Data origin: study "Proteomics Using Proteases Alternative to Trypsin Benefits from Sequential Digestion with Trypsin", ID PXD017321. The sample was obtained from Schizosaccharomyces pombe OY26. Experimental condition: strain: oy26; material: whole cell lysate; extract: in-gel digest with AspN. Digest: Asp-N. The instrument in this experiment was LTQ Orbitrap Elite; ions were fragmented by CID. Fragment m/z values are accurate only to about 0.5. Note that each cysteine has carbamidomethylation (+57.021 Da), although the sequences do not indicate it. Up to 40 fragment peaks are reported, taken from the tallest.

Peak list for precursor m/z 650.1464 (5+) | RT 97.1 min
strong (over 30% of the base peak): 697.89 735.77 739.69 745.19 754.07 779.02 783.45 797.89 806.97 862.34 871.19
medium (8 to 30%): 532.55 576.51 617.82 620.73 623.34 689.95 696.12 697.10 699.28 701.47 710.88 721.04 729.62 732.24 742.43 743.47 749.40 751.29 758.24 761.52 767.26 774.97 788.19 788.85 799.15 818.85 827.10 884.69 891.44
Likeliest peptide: DRTKSLSFESQNLEQSLAKSISELKHATV
Estimated confidence: fairly high
Modified residues: none
Formula: C139H232N40O49
Calculated monoisotopic mass: 3245.6892 Da
Precursor error: +2.0 ppm
Explained intensity: 15%
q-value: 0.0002
Protein match: Eukaryotic translation initiation factor 3 subunit E (int6, O94513)
Protein positions: 473-501
Precursor neutral mass: 3245.696 Da
Residues whose order the peaks leave open: D1-L6, S7-S10, Q11-L13, Q15-I21, S22-V29
Annotation: y8 884.69, y16²⁺ 871.19, b6 701.47, b10²⁺ 576.51, b13²⁺ 754.07, b14²⁺ 818.85